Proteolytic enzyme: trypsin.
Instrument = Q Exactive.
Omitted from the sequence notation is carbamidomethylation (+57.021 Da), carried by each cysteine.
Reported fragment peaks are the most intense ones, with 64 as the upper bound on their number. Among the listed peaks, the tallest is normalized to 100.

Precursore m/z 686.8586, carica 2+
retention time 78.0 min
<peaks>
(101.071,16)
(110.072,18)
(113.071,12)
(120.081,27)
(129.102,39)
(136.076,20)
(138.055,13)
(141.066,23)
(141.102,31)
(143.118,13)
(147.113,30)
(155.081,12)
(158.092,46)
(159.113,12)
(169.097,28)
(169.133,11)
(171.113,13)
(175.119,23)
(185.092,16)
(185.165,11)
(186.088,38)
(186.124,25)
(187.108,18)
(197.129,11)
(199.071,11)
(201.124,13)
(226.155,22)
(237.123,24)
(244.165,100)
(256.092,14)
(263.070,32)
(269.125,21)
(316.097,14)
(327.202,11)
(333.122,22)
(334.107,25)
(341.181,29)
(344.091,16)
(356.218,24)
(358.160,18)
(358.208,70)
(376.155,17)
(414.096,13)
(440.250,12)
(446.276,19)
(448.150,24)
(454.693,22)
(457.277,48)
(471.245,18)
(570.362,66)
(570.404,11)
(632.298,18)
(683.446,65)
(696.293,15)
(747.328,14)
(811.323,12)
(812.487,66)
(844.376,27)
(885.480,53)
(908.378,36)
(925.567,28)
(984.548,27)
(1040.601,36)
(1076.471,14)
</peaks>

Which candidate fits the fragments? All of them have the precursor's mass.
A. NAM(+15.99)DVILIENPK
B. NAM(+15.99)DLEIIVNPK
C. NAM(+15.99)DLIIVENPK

Best fit: B
Matched b and y ion counts: 8 for A, 12 for B and 9 for C.

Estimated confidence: near certain, 99%
Fragment assignments: 147.11 -> y1 +K, 244.17 -> y2 +P, 358.21 -> y3 +N, 457.28 -> y4 +V, 570.36 -> y5 +I, 683.45 -> y6 +I, 812.49 -> y7 +E, 925.57 -> y8 +L, 1040.60 -> y9 +D, 186.09 -> b2 +NA, 333.12 -> b3 +M(+15.99), 448.15 -> b4 +D, 129.10 -> y1-18, 226.16 -> y2-18, 341.18 -> y3-17, 440.25 -> y4-17, 269.13 -> b3-64, 316.10 -> b3-17, 158.09 -> a2, 263.07 -> internal-M(+15.99)D, 327.20 -> internal-IVN, 334.11 -> internal-AM(+15.99)D, 356.22 -> internal-LEI, 358.16 -> internal-DLE, 376.16 -> internal-M(+15.99)DL, 471.25 -> internal-DLEI